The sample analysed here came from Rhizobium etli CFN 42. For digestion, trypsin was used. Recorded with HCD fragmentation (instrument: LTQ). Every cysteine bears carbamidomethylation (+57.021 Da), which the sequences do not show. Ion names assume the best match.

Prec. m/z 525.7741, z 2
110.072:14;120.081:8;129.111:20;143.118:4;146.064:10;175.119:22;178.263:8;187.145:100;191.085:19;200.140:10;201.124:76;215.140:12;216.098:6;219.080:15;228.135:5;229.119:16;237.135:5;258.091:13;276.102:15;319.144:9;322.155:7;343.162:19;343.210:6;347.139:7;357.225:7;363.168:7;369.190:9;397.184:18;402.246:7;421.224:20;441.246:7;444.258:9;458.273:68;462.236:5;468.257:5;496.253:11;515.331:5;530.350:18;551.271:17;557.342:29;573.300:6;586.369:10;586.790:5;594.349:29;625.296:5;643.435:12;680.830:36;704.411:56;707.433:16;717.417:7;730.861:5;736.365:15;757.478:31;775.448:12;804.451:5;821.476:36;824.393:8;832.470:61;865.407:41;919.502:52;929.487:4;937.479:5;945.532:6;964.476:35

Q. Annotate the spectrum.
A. 175.119 = y1 | 458.273 = y4 | 557.342 = y5 | 704.411 = y6 | 775.448 = y7 | 832.470 = y8 | 919.502 = y9 | 219.080 = b2 | 276.102 = b3 | 347.139 = b4 | 343.210 = y3-H2O | 441.246 = y4-NH3 | 258.091 = b3-H2O | 191.085 = a2 | 319.144 = a4 | 216.098 = internal-SGA | 363.168 = internal-SGAF | 120.081 = immonium F

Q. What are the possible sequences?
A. MSGAFVPSVR (99%)

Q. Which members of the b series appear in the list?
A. b2, b3 and b4.

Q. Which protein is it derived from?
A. Aspartate carbamoyltransferase catalytic subunit (pyrB, Q2K9P5), residues 230 to 239.